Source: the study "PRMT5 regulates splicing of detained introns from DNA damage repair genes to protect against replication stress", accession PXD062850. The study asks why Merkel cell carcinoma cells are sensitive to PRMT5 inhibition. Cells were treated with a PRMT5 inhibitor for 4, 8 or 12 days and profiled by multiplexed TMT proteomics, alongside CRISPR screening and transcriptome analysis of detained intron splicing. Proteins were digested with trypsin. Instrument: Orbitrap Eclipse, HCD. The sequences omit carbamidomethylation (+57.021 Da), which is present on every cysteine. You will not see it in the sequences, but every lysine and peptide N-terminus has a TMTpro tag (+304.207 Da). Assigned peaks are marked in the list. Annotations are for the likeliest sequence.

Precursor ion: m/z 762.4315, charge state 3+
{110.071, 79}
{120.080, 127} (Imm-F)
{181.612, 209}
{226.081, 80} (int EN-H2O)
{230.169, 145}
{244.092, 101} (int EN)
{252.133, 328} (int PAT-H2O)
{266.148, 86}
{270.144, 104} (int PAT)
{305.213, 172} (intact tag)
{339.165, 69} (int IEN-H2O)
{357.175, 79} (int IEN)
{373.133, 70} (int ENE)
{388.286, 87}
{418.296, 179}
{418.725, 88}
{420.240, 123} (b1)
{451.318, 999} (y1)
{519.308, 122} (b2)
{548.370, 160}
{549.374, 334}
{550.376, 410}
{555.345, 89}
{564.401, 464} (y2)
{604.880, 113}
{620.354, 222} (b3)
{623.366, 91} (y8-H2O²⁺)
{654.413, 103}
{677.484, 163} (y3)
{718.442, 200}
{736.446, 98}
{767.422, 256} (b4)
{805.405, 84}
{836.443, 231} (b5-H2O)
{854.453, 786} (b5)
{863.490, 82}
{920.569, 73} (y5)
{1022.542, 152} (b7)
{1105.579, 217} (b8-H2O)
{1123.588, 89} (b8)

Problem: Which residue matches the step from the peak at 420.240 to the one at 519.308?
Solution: The residue matching the gap of 99.068 is valine (V), residue mass 99.068.

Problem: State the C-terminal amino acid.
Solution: Lysine (K).

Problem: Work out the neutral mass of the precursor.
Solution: By the relation M = (m/z − 1.00728) × 3, M is 2284.273 Da.

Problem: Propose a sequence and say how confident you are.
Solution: DVTFSPATIENELIK (confidence 99%)